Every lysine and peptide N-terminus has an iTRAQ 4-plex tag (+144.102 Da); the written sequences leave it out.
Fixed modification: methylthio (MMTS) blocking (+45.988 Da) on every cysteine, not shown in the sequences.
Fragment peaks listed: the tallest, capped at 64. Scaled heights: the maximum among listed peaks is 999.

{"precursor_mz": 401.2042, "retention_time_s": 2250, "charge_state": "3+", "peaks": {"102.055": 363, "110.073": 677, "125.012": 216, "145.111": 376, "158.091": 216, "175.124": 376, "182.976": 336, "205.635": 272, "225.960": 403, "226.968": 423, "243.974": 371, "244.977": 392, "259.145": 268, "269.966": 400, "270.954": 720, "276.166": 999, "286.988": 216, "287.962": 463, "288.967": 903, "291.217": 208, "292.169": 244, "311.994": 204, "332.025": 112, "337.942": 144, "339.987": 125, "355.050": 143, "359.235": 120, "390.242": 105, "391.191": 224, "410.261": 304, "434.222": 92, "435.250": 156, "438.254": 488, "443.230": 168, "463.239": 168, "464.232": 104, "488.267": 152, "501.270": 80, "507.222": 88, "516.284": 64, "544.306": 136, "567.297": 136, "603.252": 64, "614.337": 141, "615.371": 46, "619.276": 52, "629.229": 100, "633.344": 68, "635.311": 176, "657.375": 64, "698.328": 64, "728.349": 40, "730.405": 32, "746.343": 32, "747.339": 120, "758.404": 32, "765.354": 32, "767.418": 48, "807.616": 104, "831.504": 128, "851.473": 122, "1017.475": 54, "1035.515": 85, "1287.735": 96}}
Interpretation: VGHEMLDTR
How sure: almost certain, 99%
Modifications: only the fixed ones; Monoisotopic mass: 1200.6043 Da; Error: -11.2 ppm; Backbone bonds with an ion: 5 of 8; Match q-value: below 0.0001; Protein match: Sulfurtransferase TusA family protein (DN052_09345, A0A2W1KF26); Species: Acidithiobacillus ferrooxidans
Assigned peaks: 276.166 (y2) | 391.191 (y3) | 635.311 (y5) | 438.254 (b3) | 567.297 (b4) | 698.328 (b5) | 158.091 (y1-NH3) | 746.343 (y6-H2O) | 410.261 (a3) | 102.055 (imm E)

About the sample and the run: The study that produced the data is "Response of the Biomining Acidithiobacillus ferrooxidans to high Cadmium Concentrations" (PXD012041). Sample organism: Acidithiobacillus ferrooxidans ATCC 53993. The sample: strain: ATCC 53993; material: cells; itraq mix: control (114), adapted to 100 mM CdSO4 (115), 60 min shock in 75 mM CdSO4 (116). The protein sample was treated with trypsin for digestion. For these measurements the instrument was TripleTOF 5600.